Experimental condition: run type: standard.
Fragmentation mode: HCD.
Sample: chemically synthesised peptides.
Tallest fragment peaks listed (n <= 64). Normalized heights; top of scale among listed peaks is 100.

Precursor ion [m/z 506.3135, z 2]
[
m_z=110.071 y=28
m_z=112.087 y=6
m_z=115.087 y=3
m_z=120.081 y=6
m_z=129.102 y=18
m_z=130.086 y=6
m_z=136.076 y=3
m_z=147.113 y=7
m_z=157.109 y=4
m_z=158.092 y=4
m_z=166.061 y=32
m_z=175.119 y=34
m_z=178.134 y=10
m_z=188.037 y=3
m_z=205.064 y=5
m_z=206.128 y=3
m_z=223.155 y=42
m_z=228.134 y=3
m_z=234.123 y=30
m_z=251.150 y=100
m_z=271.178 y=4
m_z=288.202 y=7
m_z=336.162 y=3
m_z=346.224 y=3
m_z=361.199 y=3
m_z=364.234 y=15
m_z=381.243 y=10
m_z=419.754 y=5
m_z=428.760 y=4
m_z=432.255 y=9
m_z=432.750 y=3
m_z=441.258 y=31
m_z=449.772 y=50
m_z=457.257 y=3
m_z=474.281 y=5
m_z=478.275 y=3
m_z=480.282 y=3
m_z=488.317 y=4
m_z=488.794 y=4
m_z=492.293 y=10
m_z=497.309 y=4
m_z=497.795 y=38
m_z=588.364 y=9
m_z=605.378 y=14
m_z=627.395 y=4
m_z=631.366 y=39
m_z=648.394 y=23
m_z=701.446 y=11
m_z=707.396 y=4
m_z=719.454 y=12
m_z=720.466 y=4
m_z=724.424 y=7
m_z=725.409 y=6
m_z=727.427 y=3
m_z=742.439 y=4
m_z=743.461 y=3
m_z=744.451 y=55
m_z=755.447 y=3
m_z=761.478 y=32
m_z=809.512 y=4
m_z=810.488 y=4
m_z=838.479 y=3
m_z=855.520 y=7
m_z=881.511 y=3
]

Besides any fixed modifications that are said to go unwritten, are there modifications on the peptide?
Nope.

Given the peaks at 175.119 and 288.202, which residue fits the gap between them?
A gap of 113.083 fits leucine or isoleucine (L/I), residue mass 113.084.

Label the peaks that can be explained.
175.119 → y1 +R
288.202 → y2 +L
648.394 → y5 +GFR
761.478 → y6 +L
381.243 → y6++
449.772 → y7++ +H
251.150 → b2 +LH
364.234 → b3 +L
724.424 → b6 +GFR
157.109 → y1-H2O
158.092 → y1-NH3
271.178 → y2-NH3
631.366 → y5-NH3
744.451 → y6-NH3
881.511 → y7-NH3
441.258 → y7-NH3++
346.224 → b3-H2O
707.396 → b6-NH3
223.155 → a2
497.309 → prec-H2O++
361.199 → GFR internal
474.281 → LGFR internal
110.071 → immonium H
112.087 → immonium R-NH3
120.081 → immonium F

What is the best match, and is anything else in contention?
LHLGFRLR (almost certain, 98%)

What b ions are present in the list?
b2, b3 and b6.

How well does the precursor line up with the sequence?
The expected m/z is 506.3142, making the error -1.3 ppm.

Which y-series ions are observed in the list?
y1, y2, y5, y6 and y7.

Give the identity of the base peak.
m/z 251.150 is identified as b2, representing the first 2 residues (LH), charge 1+.